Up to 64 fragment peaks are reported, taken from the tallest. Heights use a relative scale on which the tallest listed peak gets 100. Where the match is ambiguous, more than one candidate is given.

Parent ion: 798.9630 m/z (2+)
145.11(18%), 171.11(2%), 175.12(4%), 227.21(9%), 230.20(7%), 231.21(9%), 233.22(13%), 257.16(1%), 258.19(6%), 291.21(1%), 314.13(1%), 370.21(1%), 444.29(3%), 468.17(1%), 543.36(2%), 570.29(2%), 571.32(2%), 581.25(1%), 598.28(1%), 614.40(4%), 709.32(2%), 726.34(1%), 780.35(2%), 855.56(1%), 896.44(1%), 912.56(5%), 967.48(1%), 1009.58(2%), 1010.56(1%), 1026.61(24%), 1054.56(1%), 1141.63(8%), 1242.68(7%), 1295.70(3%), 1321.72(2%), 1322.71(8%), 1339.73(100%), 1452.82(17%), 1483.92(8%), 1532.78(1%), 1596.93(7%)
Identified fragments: y1 = 175.12; y4 = 444.29; y5 = 543.36; y6 = 614.40; y9 = 912.56; y10 = 1026.61; y11 = 1141.63; y12 = 1242.68; y13 = 1339.73; b1 = 258.19; b4 = 571.32; b9 = 1054.56; y2-NH3 = 257.16; y10-NH3 = 1009.58; y13-H2O = 1321.72; y13-NH3 = 1322.71; a1 = 230.20; int GL = 171.11; int PTD = 314.13; int GLQA = 370.21; int PTDNGL = 598.28; intact tag = 145.11
ID: (itraq4)-IPTDNGLQAVAVVR
Confidence: near certain, 99%
Close rivals: none close
Formula: C67[13C]3H121N20[15N]O21 | Calculated monoisotopic mass: 1595.9117 Da | Error: -0.2 ppm | Backbone bonds with an ion: 9 of 13 | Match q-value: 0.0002 | Protein match: Probable cytosol aminopeptidase (pepA, A0A1D3FVX5) | Measured neutral mass: 1595.911 Da | Residues the ladder does not order: G6-Q8, A11-V13

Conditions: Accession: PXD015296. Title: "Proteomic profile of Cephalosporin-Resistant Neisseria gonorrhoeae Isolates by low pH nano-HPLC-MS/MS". Source organism: Neisseria gonorrhoeae. Sample details: material: cells; medium: GC agar; time: 20 h growth; extract: whole-cell lysate, tryptic peptides; itraq channels: reference strain ATCC 49226 (114) and three cephalosporin-resistant clinical isolates (115, 116, 117). Enzymatic digestion was performed using trypsin. Instrument: Q Exactive.